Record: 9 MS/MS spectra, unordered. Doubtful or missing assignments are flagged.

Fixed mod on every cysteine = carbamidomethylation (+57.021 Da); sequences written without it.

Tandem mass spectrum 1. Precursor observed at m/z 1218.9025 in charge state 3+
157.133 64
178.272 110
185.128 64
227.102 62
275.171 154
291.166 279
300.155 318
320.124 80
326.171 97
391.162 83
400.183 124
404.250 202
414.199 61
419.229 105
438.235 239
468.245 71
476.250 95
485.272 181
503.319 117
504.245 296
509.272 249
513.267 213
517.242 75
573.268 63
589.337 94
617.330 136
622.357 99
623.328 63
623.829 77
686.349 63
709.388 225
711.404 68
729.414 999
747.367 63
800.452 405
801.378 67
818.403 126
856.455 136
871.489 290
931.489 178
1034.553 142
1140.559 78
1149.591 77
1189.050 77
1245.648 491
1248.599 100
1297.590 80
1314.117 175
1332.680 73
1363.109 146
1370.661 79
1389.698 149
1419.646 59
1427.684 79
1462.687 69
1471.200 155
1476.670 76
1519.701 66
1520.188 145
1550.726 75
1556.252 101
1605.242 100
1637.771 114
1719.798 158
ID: IADFGLSNIMTDGNFLKTS[+79.9663]CGSPNYAAPEVISGK 0.65; alternatively IADFGLSNIMTDGNFLKT[+79.9663]SCGSPNYAAPEVISGK 0.35
The fragments leave the site open.
Explained peaks for the leading candidate:
ion	m/z
y(7)	729.414
y(12)	1245.648
y(8)	800.452
b(3)	300.155
b(5)	504.245
y(9)	871.489
y(3)	291.166
y(4)	404.250
b(9)	931.489
y(17)-H3PO4	1719.798
y(14)	1389.698
y(10)	1034.553
b(6)	617.330
b(8)	818.403
y(5)	503.319
PEV internal	326.171
a(5)	476.250
a(6)	589.337
ADFG internal	391.162
DFG internal	320.124
y(12)^2+ iso1	623.829
y(22)^2+	1189.050
PNYAA internal	517.242
y(13)	1332.680
y(7)-H2O	711.404
b(8)-NH3	801.378
b(2)	185.128
a(2)	157.133
b(7)-H2O	686.349
y(12)^2+	623.328
PE internal	227.102

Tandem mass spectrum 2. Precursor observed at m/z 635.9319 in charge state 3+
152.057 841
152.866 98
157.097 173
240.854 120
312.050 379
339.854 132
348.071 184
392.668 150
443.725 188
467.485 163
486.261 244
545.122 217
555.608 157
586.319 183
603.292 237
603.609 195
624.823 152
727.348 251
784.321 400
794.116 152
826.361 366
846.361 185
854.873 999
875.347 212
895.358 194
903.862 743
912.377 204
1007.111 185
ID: no reliable match

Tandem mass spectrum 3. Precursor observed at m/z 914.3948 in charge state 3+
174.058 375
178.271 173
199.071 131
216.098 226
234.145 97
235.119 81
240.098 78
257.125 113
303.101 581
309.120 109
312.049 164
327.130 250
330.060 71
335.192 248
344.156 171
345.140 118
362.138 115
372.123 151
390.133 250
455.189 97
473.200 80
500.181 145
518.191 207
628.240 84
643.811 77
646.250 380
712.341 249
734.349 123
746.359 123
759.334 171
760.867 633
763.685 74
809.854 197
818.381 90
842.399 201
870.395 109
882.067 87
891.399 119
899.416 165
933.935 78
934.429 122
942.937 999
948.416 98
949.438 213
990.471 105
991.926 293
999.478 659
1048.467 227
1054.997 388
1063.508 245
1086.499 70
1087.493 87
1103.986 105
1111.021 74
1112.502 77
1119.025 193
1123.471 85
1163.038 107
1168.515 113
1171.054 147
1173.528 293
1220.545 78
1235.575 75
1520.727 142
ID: [+42.0106]-MESQQLSNYPHISHGSACAS[+79.9663]VTSK 0.80; alternatively [+42.0106]-MESQQLSNYPHISHGS[+79.9663]ACASVTSK 0.15
The fragments leave the site open.
Explained peaks for the leading candidate:
ion	m/z
y(18)-H3PO4^2+	942.937
y(19)-H3PO4^2+	999.478
y(15)-H3PO4^2+	760.867
b(2)	303.101
b(5)	646.250
b(1)	174.058
y(12)-H3PO4	1173.528
y(18)^2+	991.926
ESQ-H2O internal	327.130
b(3)	390.133
y(14)-H3PO4^2+	712.341
y(3)	335.192
y(20)-H3PO4^2+	1063.508
y(19)^2+	1048.467
SQ internal	216.098
y(10)-H3PO4	949.438
b(4)	518.191
y(16)-H3PO4^2+	842.399
y(15)^2+	809.854
b(6)	759.334
SQQ internal	344.156
y(17)-H3PO4^2+	899.416
b(3)-H2O	372.123
y(22)-H3PO4^2+	1171.054
b(4)-H2O	500.181
y(15)-H3PO4	1520.727
y(7)-H3PO4	734.349
ESQ internal	345.140
a(3)	362.138
QQ internal	257.125
y(20)-NH3^2+	1103.986
y(17)^2+	948.416
y(2)	234.145
y(11)-H3PO4 iso1	1087.493
b(9)	1123.471
b(5)-H2O	628.240
PH internal	235.119
ESQQ internal	473.200
y(13)-H3PO4^2+	643.811
y(20)^2+	1112.502
y(23)-H3PO4^2+	1235.575
y(11)-H3PO4	1086.499

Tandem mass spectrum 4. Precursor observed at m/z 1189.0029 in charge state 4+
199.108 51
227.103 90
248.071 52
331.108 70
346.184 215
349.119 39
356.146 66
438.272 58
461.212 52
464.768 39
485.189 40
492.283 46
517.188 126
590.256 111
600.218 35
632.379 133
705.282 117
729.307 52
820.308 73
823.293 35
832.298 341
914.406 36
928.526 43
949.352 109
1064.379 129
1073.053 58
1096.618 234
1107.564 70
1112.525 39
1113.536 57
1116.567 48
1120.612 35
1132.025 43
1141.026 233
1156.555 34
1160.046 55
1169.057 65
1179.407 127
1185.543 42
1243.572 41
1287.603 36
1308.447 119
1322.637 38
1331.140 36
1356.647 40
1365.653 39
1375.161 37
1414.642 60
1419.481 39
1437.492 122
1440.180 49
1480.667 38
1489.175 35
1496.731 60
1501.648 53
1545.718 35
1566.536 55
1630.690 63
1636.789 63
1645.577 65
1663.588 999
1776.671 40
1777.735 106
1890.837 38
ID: unknown

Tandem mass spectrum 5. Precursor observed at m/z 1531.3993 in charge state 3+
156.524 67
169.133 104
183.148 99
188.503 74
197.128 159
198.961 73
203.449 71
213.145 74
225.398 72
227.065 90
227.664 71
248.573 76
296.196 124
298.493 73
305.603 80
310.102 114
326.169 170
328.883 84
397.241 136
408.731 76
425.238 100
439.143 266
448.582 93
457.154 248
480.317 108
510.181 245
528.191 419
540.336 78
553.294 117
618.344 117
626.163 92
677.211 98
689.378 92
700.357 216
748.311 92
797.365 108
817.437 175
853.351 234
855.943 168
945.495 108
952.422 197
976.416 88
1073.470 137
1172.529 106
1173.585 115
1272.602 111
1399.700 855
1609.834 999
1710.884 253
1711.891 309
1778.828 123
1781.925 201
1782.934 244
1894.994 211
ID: no confident match

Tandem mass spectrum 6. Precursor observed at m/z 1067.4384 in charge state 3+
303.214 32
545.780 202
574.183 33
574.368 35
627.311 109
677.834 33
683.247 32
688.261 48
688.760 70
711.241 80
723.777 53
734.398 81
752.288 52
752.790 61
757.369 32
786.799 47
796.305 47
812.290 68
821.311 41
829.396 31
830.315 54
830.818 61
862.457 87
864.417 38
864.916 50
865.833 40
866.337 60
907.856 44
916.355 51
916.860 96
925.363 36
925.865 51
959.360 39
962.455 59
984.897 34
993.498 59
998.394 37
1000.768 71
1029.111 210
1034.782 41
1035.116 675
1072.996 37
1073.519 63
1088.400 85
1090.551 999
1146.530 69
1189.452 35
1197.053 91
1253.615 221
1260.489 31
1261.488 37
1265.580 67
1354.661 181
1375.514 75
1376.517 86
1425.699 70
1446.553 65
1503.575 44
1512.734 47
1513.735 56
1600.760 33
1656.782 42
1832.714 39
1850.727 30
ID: MS[+79.9663]DEEHTFETADAGSSATYPMQCSALRK 0.80; alternatively MSDEEHTFET[+79.9663]ADAGSSATYPMQCSALRK 0.10; alternatively MSDEEHT[+79.9663]FETADAGSSATYPMQCSALRK 0.05
The fragments leave the site open.
Explained peaks for the leading candidate:
ion	m/z
y(9)	1090.551
y(10)	1253.615
y(9)^2+	545.780
y(11)	1354.661
y(10)^2+	627.311
y(7)	862.457
b(12)-H3PO4 iso1	1376.517
b(9)-H3PO4	1088.400
y(6)	734.398
b(6)-H3PO4	711.241
b(12)-H3PO4	1375.514
b(12)-H3PO4^2+ iso1	688.760
y(12)	1425.699
b(7)-H3PO4	812.290
b(13)-H3PO4	1446.553
y(9)-NH3	1073.519
b(14)-H3PO4^2+ iso1	752.790
y(8)	993.498
y(13) iso1	1513.735
b(13)-H3PO4^2+	723.777
b(14)-H3PO4^2+	752.288
b(18)-H3PO4^2+ iso1	925.865
y(16)^2+ iso1	864.916
b(12)-H3PO4^2+	688.261
y(13)	1512.734
b(14)-H3PO4	1503.575
y(15)	1656.782
prec-H3PO4^3+	1034.782
b(8)-H3PO4	959.360
y(16)^2+	864.417
b(11)-H3PO4 iso1	1261.488
b(18)-H3PO4^2+	925.363
b(10)-H3PO4	1189.452
y(5)	574.368
y(11)^2+	677.834
b(5)-H3PO4	574.183
y(2)	303.214
b(11)-H3PO4	1260.489

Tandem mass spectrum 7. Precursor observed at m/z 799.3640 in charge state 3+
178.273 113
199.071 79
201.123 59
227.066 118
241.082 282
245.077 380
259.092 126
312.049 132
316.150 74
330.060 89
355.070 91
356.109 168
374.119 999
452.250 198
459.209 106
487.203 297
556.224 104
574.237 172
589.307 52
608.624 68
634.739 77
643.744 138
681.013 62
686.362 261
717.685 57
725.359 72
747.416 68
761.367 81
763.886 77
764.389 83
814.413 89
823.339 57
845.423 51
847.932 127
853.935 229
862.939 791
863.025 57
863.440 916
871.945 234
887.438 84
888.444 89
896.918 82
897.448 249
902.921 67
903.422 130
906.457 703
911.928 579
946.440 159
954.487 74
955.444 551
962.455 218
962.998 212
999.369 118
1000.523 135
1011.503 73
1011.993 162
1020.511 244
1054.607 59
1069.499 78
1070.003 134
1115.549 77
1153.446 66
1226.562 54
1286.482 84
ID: [+42.0106]-SEDLSPTSS[+79.9663]RVDLSNPHGFTK 0.50; alternatively [+42.0106]-SEDLSPTS[+79.9663]SRVDLSNPHGFTK 0.45
The fragments leave the site open.
Explained peaks for the leading candidate:
ion	m/z
b(3)	374.119
y(16)-H3PO4^2+ iso1	863.440
y(16)-H3PO4^2+	862.939
y(17)-H3PO4^2+	906.457
y(16)^2+	911.928
y(17)^2+	955.444
ED internal	245.077
b(4)	487.203
b(2)-H2O	241.082
y(6)	686.362
y(19)-H3PO4^2+	1020.511
y(18)-H3PO4^2+	962.998
y(4)	452.250
b(5)	574.237
b(3)-H2O	356.109
y(18)^2+	1011.993
y(17)-H2O^2+	946.440
y(9)	1000.523
y(19)^2+ iso1	1070.003
y(16)-NH3^2+	903.422
b(2)	259.092
ED-H2O internal	227.066
a(4)	459.209
b(5)-H2O	556.224
y(8) iso1	888.444
y(15)-H3PO4^2+	814.413
y(8)	887.438
y(14)-H3PO4^2+ iso1	764.389
y(19)^2+	1069.499
y(14)-H3PO4^2+	763.886
y(10)	1115.549
DLS internal	316.150
y(16)-H2O^2+	902.921
LS internal	201.123
y(5)	589.307

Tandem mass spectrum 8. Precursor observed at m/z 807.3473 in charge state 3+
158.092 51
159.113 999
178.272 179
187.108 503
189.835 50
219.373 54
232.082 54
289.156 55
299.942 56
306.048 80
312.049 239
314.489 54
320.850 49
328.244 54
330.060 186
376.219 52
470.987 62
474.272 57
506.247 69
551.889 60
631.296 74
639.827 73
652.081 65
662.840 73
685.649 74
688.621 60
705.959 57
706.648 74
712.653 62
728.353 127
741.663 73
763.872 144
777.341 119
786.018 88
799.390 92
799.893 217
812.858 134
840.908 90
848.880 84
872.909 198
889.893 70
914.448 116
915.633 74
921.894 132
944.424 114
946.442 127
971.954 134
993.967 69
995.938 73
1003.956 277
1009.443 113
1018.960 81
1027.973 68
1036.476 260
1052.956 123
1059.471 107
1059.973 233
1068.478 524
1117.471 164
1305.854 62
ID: not identified

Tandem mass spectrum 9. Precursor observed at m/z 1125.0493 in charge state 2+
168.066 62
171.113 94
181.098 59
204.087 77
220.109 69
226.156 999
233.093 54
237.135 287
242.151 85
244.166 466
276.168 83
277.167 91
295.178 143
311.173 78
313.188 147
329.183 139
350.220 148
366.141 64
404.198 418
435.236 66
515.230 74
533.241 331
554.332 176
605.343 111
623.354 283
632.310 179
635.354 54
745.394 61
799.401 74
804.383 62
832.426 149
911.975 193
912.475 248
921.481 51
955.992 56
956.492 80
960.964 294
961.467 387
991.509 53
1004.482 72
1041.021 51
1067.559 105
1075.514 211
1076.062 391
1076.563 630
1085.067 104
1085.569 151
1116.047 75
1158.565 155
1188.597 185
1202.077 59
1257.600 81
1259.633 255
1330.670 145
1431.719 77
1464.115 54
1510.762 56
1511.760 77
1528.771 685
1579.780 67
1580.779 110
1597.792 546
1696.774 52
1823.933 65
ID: VAASPKS[+79.9663]PTAALNESLVECPK 0.99
Explained peaks:
ion	m/z
y(2)-H2O	226.156
y(14)	1528.771
prec-H3PO4^2+ iso1	1076.563
y(15)-H3PO4	1597.792
y(2)	244.166
y(3)	404.198
prec-H3PO4^2+	1076.062
y(8)	961.467
y(4)	533.241
y(17)^2+	960.964
b(7)-H3PO4	623.354
y(11)	1259.633
y(17)-H3PO4^2+ iso1	912.475
y(9)	1075.514
y(17)-H3PO4^2+	911.975
y(10)	1188.597
y(5)	632.310
b(6)	554.332
y(7)	832.426
SPK internal	313.188
y(12)	1330.670
SPK-H2O internal	295.178
b(4)	329.183
b(2)	171.113
b(3)	242.151
b(4)-H2O	311.173
y(13)	1431.719
y(14)-H2O iso1	1511.760
prec-H2O^2+	1116.047
y(15)-H3PO4^2+	799.401
y(4)-H2O	515.230
y(18)^2+	1004.482
y(6)	745.394
y(14)-H2O	1510.762

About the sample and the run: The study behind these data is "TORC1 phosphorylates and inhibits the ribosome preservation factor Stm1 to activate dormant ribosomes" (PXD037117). The study's record names Saccharomyces cerevisiae and Homo sapiens. The spectra were recorded on Orbitrap Fusion Lumos.